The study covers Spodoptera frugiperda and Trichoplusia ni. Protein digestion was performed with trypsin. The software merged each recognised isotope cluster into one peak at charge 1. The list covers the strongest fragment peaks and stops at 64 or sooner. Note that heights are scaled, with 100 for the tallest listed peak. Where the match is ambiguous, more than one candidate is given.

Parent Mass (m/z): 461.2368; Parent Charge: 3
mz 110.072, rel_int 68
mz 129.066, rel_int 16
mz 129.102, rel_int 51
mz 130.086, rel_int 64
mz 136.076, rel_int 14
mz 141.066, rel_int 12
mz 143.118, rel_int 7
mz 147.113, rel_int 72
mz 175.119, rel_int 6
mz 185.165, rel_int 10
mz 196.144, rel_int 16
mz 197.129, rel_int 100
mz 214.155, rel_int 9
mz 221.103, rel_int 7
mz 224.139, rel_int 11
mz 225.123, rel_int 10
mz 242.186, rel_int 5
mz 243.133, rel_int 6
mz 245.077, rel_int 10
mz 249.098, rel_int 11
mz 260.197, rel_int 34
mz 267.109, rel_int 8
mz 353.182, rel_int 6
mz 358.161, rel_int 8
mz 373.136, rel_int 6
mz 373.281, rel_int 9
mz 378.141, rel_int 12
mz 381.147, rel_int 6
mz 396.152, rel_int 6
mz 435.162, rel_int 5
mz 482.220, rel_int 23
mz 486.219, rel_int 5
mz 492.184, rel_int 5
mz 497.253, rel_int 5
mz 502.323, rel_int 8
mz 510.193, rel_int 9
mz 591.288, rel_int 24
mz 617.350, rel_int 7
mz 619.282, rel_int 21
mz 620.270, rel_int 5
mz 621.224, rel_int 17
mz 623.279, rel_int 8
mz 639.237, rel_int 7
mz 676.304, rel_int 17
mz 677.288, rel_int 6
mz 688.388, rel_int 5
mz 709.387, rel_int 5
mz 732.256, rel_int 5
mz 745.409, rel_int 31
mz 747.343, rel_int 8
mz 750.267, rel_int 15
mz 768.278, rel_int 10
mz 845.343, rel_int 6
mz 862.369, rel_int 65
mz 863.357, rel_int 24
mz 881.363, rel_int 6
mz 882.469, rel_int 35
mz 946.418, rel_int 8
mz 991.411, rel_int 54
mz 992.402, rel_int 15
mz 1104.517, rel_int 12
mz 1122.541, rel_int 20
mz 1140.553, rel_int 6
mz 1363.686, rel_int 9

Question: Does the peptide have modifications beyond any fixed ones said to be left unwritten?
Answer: Nope.

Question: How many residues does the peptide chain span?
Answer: The peptide has 12 residues.

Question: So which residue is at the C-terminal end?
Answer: Lysine (K).

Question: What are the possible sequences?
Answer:
#1 QLEEHGADELLK	99%

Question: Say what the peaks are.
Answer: 147.113 = y1 | 110.072 = imm(H) | 862.369 = b8-H2O | 130.086 = y1-NH3 | 991.411 = b9-H2O | 129.102 = y1-H2O | 882.469 = y8 | 260.197 = y2 | 745.409 = y7 | 863.357 = b8-NH3 | 482.220 = b4-H2O | 619.282 = b5-H2O | 1122.541 = y10-H2O | 676.304 = b6-H2O | 129.066 = int GA | 992.402 = b9-NH3 | 378.141 = int EEH-H2O | 249.098 = int EH-H2O | 224.139 = b2-H2O | 245.077 = int DE | 225.123 = b2-NH3 | 214.155 = a2 | 373.281 = y3 | 502.323 = y4 | 747.343 = b7-H2O | 267.109 = int EH | 358.161 = int DEL | 617.350 = y5 | 353.182 = b3-H2O | 677.288 = b6-NH3 | 396.152 = int EEH | 1140.553 = y10 | 243.133 = int LE | 373.136 = int GADE | 688.388 = y6 | 620.270 = b5-NH3 | 497.253 = y9-H2O++ | 242.186 = y2-H2O